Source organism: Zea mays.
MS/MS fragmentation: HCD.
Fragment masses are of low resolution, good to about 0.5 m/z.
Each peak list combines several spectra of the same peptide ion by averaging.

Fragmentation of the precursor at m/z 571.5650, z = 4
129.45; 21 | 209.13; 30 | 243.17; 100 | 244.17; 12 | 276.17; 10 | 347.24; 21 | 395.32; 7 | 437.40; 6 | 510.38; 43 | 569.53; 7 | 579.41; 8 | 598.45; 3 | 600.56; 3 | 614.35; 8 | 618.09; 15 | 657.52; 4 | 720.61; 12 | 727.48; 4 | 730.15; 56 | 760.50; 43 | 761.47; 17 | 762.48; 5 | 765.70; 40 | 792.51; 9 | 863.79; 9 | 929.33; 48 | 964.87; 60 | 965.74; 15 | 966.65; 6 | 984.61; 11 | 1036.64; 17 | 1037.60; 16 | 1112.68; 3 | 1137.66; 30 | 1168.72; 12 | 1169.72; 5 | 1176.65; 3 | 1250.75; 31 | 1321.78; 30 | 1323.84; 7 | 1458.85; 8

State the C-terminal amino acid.
Lysine (K).

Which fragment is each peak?
mz,ion
276.17,y2
347.24,y3
510.38,y4
760.50,y6
437.40,y7(2+)
1036.64,y8
1137.66,y9
569.53,y9(2+)
1250.75,y10
1321.78,y11
1458.85,y12
730.15,y12(2+)
765.70,y13(2+)
929.33,y16(2+)
964.87,y17(2+)
243.17,b2
863.79,y15-H2O(2+)
761.47,y6 13C

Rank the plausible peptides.
LEIAIDVAHALTYLHLYAEK (prob. 99%)

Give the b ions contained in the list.
b2.